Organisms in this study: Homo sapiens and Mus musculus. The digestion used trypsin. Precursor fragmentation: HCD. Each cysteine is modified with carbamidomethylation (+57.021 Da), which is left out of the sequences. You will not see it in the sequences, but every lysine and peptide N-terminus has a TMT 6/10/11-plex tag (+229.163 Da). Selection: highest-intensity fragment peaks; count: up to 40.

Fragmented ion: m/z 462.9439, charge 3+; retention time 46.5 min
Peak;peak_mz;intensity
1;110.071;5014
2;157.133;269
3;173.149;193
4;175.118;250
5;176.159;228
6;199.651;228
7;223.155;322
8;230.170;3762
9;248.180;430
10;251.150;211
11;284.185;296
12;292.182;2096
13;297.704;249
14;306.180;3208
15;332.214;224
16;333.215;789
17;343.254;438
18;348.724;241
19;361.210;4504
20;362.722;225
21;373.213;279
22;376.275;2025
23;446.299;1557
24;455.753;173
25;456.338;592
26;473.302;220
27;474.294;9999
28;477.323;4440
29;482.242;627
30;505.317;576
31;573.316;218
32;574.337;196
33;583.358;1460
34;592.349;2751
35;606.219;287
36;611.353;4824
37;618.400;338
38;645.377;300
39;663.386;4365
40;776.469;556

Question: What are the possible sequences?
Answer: MIHIADTK
Est. probability: 99%

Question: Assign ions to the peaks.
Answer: 474.294: b2, 110.071: immonium H, 611.353: b3, 361.210: b1, 477.323: y2, 663.386: y4, 230.170: cleaved tag, 306.180: b3^2, 592.349: y3, 376.275: y1, 446.299: a2, 583.358: a3, 333.215: a1, 776.469: y5, 223.155: internal-IH-CO, 645.377: y4-H2O, 362.722: b4^2, 251.150: internal-IH, 574.337: y3-H2O, 455.753: b6^2

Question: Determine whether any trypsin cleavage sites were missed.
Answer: Missed sites: 0.